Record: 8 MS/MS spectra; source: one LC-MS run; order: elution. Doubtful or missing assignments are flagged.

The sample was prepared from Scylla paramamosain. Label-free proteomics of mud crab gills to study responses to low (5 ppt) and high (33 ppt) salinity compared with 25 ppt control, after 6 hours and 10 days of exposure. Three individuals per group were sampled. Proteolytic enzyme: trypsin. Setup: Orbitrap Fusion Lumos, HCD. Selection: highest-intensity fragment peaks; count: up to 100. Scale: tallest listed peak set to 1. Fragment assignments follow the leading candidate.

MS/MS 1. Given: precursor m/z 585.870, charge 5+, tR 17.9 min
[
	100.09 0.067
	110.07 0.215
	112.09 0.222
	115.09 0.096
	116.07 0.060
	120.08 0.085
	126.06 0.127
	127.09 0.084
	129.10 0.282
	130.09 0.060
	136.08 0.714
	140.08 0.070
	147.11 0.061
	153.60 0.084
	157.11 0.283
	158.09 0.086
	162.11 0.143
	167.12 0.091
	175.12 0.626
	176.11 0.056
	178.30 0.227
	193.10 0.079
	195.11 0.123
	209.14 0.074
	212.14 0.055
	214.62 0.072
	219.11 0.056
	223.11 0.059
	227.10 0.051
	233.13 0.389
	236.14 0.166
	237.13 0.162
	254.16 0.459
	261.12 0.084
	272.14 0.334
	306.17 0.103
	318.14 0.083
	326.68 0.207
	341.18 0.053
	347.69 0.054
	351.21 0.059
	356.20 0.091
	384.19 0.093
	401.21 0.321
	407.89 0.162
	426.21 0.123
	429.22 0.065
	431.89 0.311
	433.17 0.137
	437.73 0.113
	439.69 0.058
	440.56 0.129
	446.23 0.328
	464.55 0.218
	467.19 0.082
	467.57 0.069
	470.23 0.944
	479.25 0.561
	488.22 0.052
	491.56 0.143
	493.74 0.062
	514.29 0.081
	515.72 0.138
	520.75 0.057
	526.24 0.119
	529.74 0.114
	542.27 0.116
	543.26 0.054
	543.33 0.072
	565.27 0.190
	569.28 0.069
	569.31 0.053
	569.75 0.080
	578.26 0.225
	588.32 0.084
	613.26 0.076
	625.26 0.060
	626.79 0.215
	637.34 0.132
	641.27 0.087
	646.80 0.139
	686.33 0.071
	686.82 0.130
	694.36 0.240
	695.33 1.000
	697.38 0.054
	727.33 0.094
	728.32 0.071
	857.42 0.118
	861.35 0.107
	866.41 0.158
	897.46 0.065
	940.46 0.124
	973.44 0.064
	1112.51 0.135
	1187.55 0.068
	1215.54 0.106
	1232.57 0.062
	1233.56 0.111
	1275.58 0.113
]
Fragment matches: 112.09 immonium R-NH3; 136.08 immonium Y; 157.11 y1-H2O; 158.09 y1-NH3; 175.12 y1; 176.11 b3++; 237.13 b2-NH3; 254.16 b2; 318.14 int(PYG); 347.69 y6-NH3++; 351.21 b3; 356.20 y6++; 384.19 y3-NH3; 401.21 y3; 429.22 y7-NH3++; 433.17 int(DPYG); 437.73 y7++; 491.56 b12+++; 543.26 int(DRRD); 578.26 b14+++; 588.32 b6-CH4SO; 637.34 y5-NH3; 694.36 y6-NH3; 695.33 y12-CH4SO++; 727.33 y12++; 728.32 b12-NH3++; 857.42 y7-NH3; 866.41 b8-CH4SO
Match: RPPPM(ox)GYDRRDDPYGDM(ox)YGPRPER (0.90)
Formula: C124H185N39O40S2
Cleavages seen: 8 of 23
Precursor neutral mass: 2924.314 Da
Order not shown by the fragments: R1-P2, P4-D12, P13-Y14, G15-M17, G19-R21, P22-E23

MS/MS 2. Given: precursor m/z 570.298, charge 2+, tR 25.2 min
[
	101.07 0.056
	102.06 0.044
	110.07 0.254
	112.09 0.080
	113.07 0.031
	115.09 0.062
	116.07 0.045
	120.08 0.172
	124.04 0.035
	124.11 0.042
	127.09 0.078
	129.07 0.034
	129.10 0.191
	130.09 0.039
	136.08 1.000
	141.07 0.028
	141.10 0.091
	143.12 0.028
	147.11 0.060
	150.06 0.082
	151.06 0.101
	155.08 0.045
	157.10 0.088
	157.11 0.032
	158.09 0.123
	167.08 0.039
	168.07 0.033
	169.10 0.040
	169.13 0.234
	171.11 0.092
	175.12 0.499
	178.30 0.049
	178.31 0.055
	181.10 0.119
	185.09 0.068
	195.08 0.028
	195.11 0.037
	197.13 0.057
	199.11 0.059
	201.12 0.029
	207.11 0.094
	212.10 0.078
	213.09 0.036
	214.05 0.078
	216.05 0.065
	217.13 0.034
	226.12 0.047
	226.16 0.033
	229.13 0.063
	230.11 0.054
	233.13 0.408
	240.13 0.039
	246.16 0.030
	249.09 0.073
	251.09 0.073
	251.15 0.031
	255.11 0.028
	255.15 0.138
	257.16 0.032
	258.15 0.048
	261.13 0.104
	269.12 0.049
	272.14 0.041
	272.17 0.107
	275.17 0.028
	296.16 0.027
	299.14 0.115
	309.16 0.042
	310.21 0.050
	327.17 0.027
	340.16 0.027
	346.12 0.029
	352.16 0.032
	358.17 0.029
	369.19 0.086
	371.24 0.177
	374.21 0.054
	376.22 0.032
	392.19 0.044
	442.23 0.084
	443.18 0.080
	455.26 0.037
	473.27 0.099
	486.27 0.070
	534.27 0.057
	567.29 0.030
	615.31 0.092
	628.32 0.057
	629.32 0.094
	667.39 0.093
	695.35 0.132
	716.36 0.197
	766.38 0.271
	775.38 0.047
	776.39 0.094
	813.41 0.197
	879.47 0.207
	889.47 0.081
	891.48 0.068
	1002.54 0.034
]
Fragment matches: 112.09 immonium R-NH3; 136.08 immonium Y; 157.11 y1-H2O; 158.09 y1-NH3; 175.12 y1; 197.13 b2-CH4SO; 212.10 int(ASA-H2O); 229.13 y2-NH3; 230.11 int(ASA); 233.13 a2; 246.16 y2; 261.13 b2; 310.21 b3-CH4SO; 374.21 b3; 392.19 y3-NH3; 567.29 y5; 695.35 y7; 766.38 y8; 879.47 y9
Match: M(ox)IIAGASAYAR (0.99)
Formula: C49H82N14O15S
Cleavages seen: 6 of 10
Precursor neutral mass: 1138.581 Da
Order not shown by the fragments: M1-I2, G5-A6, S7-Y9

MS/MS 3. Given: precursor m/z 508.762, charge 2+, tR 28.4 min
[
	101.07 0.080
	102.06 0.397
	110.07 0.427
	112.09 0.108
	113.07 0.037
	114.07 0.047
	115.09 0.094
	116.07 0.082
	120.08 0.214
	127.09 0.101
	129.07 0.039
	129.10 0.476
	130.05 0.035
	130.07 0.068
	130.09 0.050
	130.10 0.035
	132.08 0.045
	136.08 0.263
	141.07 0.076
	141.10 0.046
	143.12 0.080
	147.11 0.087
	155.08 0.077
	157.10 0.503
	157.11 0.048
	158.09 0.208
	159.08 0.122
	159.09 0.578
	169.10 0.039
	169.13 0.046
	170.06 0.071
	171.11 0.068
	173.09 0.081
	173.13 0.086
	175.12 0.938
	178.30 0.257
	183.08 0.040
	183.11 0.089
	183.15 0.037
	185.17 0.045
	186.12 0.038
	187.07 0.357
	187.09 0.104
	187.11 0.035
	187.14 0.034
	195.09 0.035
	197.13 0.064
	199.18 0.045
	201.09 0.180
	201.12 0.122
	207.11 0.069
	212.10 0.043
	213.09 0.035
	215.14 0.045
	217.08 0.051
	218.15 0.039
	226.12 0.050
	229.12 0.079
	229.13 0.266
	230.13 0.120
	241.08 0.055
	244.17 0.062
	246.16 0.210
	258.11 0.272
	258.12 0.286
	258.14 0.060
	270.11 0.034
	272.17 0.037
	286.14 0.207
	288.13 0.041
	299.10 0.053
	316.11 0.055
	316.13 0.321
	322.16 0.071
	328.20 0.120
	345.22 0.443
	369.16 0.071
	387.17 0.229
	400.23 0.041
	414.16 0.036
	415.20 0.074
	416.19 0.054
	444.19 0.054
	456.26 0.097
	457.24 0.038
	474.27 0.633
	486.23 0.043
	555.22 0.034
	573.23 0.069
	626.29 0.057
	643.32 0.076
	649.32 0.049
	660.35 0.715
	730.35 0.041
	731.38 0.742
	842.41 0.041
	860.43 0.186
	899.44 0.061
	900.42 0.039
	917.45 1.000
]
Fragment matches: 102.06 immonium E; 112.09 immonium R-NH3; 129.10 a2; 143.12 int(VA-CO); 157.10 b2; 157.11 y1-H2O; 158.09 y1-NH3; 159.08 int(GE-CO); 159.09 immonium W; 171.11 int(VA); 173.09 int(EA-CO); 175.12 y1; 183.08 int(EA-H2O); 187.07 int(GE); 201.09 int(EA); 201.12 int(EV-CO); 229.12 int(EV); 229.13 y2-NH3; 230.13 int(AW-CO); 246.16 y2; 258.11 int(GEA); 258.12 int(AW); 258.14 a3; 286.14 b3; 288.13 int(WE-CO); 316.13 int(WE); 322.16 y5-NH3++; 328.20 y3-NH3; 345.22 y3; 369.16 int(EAW-H2O); 387.17 int(EAW); 415.20 int(WEV); 444.19 int(GEAW); 456.26 y4-H2O; 457.24 y4-NH3; 474.27 y4; 486.23 int(AWEV); 643.32 y5-NH3; 660.35 y5; 731.38 y6; 860.43 y7; 899.44 y8-H2O; 900.42 y8-NH3; 917.45 y8
Match: VGEAWEVAR (0.99)
Formula: C45H69N13O14
Cleavages seen: 8 of 8
Precursor neutral mass: 1015.509 Da
Order not shown by the fragments: none

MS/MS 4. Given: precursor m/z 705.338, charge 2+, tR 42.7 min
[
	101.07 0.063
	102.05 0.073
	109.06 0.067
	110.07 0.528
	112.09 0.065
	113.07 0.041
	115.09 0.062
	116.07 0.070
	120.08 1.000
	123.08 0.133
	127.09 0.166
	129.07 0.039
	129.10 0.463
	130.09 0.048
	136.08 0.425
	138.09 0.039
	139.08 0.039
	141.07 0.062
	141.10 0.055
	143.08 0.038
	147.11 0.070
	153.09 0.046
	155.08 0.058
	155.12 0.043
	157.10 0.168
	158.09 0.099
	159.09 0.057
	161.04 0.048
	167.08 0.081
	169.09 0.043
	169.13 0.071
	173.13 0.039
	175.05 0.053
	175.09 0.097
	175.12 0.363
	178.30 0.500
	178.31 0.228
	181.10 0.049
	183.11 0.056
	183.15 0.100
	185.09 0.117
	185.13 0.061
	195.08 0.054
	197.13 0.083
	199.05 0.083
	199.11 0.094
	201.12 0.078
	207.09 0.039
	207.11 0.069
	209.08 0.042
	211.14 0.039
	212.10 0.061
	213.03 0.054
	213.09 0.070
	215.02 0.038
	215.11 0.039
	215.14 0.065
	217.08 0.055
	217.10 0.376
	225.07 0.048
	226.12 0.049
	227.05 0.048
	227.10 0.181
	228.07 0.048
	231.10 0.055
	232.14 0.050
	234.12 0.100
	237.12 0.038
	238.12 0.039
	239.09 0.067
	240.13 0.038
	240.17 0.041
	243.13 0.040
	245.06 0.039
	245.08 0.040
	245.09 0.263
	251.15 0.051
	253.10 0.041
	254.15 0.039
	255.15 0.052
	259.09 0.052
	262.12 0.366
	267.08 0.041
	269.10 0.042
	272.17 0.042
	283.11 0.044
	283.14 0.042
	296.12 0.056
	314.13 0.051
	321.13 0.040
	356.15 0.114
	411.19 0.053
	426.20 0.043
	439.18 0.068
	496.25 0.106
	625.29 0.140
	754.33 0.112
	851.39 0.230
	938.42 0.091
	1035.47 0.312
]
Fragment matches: 102.05 immonium E; 112.09 immonium R-NH3; 120.08 immonium F; 136.08 immonium Y; 158.09 y1-NH3; 175.12 y1; 215.11 y2-NH3; 232.14 y2; 234.12 a2; 245.09 b2-NH3; 262.12 b2; 296.12 int(SPE-H2O); 314.13 int(SPE); 356.15 int(PEE); 411.19 int(PSPE); 426.20 y7++; 496.25 y4; 625.29 y5; 754.33 y6; 851.39 y7; 938.42 y8; 1035.47 y9
Match: FNLPSPEETYGR (0.99)
Formula: C63H92N16O21
Cleavages seen: 9 of 11
Precursor neutral mass: 1408.661 Da
Order not shown by the fragments: F1-N2, T9-Y10

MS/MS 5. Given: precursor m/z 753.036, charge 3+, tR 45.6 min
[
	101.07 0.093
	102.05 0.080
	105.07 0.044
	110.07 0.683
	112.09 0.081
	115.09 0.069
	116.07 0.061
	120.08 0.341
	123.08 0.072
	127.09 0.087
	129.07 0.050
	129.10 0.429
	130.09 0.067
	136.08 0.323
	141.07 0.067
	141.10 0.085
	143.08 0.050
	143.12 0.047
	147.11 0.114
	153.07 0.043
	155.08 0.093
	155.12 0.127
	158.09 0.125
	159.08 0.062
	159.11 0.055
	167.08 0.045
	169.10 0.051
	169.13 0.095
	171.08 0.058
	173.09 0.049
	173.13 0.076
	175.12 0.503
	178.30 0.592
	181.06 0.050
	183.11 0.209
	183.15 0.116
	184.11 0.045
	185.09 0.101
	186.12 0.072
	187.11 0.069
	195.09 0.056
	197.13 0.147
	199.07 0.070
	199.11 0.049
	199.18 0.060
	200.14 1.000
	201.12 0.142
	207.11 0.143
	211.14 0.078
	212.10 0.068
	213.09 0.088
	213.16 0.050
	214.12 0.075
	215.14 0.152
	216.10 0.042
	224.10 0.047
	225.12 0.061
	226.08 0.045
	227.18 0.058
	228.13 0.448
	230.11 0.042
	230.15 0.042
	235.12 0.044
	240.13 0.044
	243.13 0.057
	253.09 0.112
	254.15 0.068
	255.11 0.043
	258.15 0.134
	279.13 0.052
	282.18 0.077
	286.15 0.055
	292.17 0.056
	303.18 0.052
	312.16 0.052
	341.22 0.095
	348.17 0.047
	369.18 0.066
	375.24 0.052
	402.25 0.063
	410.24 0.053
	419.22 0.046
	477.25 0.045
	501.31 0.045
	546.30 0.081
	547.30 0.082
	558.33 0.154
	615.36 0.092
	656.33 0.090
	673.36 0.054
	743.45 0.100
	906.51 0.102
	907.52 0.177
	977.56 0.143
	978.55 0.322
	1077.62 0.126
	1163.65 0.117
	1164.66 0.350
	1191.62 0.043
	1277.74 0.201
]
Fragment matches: -
Match: no confident match
Precursor neutral mass: 2256.086 Da
Some peaks fit a peptide that may have been co-isolated: NLLSVAYKNVVGAR, 2+, precursor 752.43. Ions: 175.12 y1; 228.13 b2; 303.18 y3; 341.22 b3; 402.25 y4; 501.31 y5; 615.36 y6; 743.45 y7; 906.51 y8; 977.56 y9; 1163.65 y11

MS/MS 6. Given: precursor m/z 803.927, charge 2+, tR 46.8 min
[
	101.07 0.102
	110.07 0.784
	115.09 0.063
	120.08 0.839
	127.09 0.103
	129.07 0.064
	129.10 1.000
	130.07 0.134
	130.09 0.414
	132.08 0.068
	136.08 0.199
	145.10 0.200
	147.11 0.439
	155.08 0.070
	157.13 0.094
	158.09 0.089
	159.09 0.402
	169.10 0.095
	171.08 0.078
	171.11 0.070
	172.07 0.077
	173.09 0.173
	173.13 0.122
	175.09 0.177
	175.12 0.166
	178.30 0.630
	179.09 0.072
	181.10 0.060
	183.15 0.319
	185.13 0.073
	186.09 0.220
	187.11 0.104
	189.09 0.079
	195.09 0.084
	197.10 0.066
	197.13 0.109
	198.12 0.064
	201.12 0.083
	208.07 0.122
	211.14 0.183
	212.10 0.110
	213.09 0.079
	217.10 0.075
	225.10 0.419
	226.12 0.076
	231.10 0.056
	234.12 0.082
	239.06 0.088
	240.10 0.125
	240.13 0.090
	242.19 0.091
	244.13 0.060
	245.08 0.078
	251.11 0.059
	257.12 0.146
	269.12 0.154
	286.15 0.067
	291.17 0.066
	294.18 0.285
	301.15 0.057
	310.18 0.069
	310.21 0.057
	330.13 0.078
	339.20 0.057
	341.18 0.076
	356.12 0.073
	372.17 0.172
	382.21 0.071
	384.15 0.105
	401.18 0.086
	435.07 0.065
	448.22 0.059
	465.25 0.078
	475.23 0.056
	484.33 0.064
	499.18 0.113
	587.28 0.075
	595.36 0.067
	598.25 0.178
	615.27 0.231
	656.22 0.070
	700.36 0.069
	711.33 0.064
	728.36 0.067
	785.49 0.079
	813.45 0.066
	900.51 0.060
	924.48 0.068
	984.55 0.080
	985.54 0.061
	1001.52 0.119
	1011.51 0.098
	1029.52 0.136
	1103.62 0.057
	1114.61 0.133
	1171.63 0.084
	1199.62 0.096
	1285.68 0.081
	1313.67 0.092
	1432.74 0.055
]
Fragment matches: 120.08 immonium F; 129.10 y1-H2O; 130.09 y1-NH3; 147.11 y1; 187.11 a2; 294.18 y2; 330.13 b3; 401.18 int(DER); 448.22 y4-NH3; 465.25 y4; 484.33 int(RIIT); 587.28 a5; 598.25 b5-NH3; 615.27 b5; 700.36 a6; 711.33 b6-NH3; 728.36 b6; 924.48 b8-H2O; 1001.52 a9; 1011.51 b9-H2O; 1029.52 b9; 1171.63 a11; 1199.62 b11; 1285.68 a12; 1313.67 b12
Match: VDDERIITSLGNFK (0.99)
Formula: C70H115N19O24
Cleavages seen: 8 of 13
Precursor neutral mass: 1605.839 Da
Order not shown by the fragments: V1-D3, E4-R5, I7-S9

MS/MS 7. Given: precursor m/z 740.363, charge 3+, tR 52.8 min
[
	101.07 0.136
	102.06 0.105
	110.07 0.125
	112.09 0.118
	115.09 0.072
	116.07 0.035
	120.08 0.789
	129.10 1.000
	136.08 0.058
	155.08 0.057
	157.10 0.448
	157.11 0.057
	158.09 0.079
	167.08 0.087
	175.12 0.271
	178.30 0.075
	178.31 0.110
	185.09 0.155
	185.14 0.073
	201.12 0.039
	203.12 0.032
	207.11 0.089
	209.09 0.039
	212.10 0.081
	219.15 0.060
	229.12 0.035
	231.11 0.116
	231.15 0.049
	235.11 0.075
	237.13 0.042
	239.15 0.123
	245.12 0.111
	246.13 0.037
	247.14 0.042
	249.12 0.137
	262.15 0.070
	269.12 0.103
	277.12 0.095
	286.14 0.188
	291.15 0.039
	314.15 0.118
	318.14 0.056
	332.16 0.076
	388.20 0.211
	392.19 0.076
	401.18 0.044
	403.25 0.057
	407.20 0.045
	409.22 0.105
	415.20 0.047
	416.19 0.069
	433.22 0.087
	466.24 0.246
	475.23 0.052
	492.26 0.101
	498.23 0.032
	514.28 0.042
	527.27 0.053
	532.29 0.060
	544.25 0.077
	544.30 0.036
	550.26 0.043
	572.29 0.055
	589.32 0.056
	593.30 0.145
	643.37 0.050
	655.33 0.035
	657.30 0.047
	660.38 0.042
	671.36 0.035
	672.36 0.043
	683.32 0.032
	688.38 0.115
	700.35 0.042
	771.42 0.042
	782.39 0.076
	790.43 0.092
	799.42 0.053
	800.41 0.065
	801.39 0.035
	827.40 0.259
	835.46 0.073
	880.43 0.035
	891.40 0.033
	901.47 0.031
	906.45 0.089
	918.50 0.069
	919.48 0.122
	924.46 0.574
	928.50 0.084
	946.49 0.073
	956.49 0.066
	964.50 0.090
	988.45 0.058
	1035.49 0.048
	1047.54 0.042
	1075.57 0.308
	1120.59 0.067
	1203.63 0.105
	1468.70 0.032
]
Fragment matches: 101.07 immonium Q; 102.06 immonium E; 112.09 immonium R-NH3; 120.08 immonium F; 129.10 a2; 157.10 b2; 157.11 y1-H2O; 158.09 y1-NH3; 175.12 y1; 212.10 int(PGG); 245.12 y2-NH3; 262.15 y2; 269.12 int(PGGG); 286.14 b3; 314.15 int(PSF-H2O); 332.16 int(PSF); 392.19 y3-NH3; 403.25 int(FVR); 409.22 y3; 415.20 b4-H2O; 416.19 int(PGGGF); 492.26 y4-CH4SO; 532.29 int(EFVR); 544.25 int(PGGGFQ); 593.30 y5-CH4SO; 657.30 y5; 660.38 a6; 688.38 b6; 827.40 y7-CH4SO; 891.40 y7; 924.46 y8-CH4SO; 928.50 a10; 956.49 b10; 988.45 y8
Match: GVEFVRPGGGFQPSFTM(ox)FSR (0.99)
Formula: C101H147N27O28S
Cleavages seen: 10 of 19
Precursor neutral mass: 2218.067 Da
Order not shown by the fragments: G1-V2, F4-R6, P7-G10, F11-Q12, S14-F15, T16-M17

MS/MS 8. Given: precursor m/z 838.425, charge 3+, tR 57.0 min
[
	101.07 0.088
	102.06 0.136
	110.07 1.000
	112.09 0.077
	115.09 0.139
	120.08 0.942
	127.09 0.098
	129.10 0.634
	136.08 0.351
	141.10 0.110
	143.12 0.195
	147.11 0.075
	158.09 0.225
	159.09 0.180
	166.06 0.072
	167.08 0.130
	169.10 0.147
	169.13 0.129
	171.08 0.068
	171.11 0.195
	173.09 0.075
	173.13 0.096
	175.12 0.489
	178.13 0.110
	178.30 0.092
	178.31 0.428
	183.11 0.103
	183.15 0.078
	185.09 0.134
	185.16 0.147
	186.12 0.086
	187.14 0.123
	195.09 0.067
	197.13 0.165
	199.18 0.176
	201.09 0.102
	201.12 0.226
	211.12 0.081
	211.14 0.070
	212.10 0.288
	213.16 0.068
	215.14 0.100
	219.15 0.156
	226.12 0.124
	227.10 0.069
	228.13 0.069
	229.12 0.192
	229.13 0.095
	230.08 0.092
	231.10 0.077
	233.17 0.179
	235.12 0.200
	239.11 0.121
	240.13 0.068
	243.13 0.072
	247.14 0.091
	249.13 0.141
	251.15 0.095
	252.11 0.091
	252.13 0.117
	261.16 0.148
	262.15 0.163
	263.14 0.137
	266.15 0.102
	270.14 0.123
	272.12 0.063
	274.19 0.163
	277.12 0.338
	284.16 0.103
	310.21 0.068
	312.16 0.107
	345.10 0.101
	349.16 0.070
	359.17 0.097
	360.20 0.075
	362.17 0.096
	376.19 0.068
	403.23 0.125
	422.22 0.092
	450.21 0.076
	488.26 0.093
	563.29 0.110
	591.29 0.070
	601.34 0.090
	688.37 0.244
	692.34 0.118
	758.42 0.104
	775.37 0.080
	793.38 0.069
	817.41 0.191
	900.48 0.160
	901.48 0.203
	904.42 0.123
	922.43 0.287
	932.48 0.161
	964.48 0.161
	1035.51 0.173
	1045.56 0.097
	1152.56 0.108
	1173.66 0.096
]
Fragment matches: -
Match: unassigned
Precursor neutral mass: 2512.253 Da
Some peaks fit a peptide that may have been co-isolated: TPNHLETELVLDSTFESLQNAR, 3+, precursor 838.76. Ions: 175.12 y1; 360.20 y3; 450.21 b4; 488.26 y4; 563.29 b5; 601.34 y5; 688.37 y6; 692.34 b6; 793.38 b7; 817.41 y7; 922.43 b8; 964.48 y8; 1035.51 b9; 1152.56 y10